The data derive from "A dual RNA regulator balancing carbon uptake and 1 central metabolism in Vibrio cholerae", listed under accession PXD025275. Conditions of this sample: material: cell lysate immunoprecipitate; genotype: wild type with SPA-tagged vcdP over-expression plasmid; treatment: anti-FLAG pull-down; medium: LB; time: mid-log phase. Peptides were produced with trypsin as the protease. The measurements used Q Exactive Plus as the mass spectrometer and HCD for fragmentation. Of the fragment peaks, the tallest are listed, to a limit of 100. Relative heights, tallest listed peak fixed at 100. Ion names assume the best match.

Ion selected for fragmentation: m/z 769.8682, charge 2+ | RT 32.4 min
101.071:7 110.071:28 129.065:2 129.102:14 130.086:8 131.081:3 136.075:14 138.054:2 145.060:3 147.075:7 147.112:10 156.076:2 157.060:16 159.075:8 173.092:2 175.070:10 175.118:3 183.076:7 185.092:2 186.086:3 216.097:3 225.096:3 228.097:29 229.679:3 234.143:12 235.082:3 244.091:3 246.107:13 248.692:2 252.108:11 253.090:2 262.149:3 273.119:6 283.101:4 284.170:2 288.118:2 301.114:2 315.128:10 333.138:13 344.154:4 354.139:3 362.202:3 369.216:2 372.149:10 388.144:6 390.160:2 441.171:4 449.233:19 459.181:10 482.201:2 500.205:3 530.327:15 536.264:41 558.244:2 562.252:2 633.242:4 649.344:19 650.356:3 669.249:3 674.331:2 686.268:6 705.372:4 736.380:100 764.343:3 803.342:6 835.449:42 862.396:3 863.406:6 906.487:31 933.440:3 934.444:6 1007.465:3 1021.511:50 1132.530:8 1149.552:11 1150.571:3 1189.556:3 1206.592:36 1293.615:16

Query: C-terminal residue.
Lysine, written K.

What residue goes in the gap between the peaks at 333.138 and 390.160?
The residue mass of glycine (G) is 57.021, which matches the gap of 57.022.

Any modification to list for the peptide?
No, none to report.

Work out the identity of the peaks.
147.112: y1, 234.143: y2, 362.202: y3, 449.233: y4, 536.264: y5, 649.344: y6, 736.380: y7, 835.449: y8, 906.487: y9, 1021.511: y10, 1206.592: y12, 1293.615: y13, 175.070: b2, 246.107: b3, 333.138: b4, 390.160: b5, 633.242: b7, 803.342: b9, 129.102: y1-H2O, 130.086: y1-NH3, 1189.556: y12-NH3, 157.060: b2-H2O, 228.097: b3-H2O, 315.128: b4-H2O, 372.149: b5-H2O, 500.205: b6-H2O, 686.268: b8-H2O, 147.075: a2, 131.081: int(SA-CO), 145.060: int(SG), 159.075: int(SA), 186.086: int(GQ), 216.097: int(SQ), 244.091: int(QD), 273.119: int(SGQ), 301.114: int(GQD), 344.154: int(ASGQ), 388.144: int(SGQD), 101.071: Q immonium

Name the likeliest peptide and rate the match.
SSASGQDAVSLSSQSK
Certainty: firm
Next best: none in contention

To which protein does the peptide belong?
Negative regulator of flagellin synthesis (VC_2204, Q9KQ03), residues 39 to 54.